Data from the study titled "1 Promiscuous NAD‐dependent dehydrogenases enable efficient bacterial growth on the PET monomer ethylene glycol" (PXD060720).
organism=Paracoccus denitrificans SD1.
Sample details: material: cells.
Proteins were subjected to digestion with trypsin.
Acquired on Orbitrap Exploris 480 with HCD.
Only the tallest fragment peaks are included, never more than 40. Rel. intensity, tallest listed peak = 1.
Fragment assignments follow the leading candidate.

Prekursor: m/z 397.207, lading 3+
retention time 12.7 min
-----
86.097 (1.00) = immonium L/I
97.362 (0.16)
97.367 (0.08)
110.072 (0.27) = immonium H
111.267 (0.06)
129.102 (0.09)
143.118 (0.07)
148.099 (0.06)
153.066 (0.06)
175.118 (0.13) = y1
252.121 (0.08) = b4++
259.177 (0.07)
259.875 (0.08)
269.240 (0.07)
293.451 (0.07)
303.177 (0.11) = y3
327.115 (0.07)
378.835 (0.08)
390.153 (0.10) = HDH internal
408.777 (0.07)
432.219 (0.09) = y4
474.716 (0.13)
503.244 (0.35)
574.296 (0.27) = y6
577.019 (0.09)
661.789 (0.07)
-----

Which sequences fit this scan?
1) IHDHIAAEAGR - firm

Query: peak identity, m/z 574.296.
The peak at m/z 574.296 is y6: the last 6 residues (AAEAGR), charge 1+.

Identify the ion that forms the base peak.
m/z: 86.097 | Ion: immonium L/I | Description: the immonium ion of leucine or isoleucine

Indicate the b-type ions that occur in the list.
b4.

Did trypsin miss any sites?
None.